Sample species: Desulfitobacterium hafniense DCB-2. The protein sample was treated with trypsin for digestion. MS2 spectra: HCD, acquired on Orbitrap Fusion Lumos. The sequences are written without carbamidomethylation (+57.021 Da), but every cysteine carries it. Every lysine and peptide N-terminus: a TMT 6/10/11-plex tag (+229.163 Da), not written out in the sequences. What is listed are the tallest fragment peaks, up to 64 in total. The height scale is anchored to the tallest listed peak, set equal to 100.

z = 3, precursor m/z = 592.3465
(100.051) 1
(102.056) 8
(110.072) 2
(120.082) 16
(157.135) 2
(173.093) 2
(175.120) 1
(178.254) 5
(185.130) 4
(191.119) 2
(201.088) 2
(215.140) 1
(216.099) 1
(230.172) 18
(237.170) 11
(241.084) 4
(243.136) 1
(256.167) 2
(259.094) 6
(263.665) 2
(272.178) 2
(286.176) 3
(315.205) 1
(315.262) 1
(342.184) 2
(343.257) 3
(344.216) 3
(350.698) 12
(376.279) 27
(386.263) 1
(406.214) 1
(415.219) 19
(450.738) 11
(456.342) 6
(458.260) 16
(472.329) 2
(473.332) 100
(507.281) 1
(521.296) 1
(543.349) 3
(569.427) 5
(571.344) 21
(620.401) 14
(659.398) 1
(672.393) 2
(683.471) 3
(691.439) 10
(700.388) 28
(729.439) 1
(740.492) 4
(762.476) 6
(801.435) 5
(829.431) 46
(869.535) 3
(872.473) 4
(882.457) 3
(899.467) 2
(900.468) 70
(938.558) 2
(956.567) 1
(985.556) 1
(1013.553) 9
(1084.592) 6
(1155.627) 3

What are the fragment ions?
{"376.279": "y1 +K", "473.332": "y2 +P", "237.170": "y2 2+", "620.401": "y3 +F", "691.439": "y4 +A", "762.476": "y5 +A", "344.216": "b1 +N", "458.260": "b2 +N", "571.344": "b3 +L", "700.388": "b4 +E", "829.431": "b5 +E", "900.468": "b6 +A", "1013.553": "b7 +L", "1084.592": "b8 +A", "1155.627": "b9 +A", "882.457": "b6-H2O", "543.349": "a3", "672.393": "a4", "801.435": "a5", "872.473": "a6", "985.556": "a7", "157.135": "int(AL-CO)", "173.093": "int(EA-CO)", "185.130": "int(AL)", "201.088": "int(EA)", "215.140": "int(LE-CO)", "241.084": "int(EE-H2O)", "243.136": "int(LE)", "256.167": "int(ALA)", "259.094": "int(EE)", "102.056": "immonium E", "120.082": "immonium F", "230.172": "tag ion"}

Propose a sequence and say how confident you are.
NNLEEALAAFPK - 99%

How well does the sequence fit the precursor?
Referenced to the computed m/z of 592.3416, the error is +8.2 ppm.

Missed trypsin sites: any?
None present.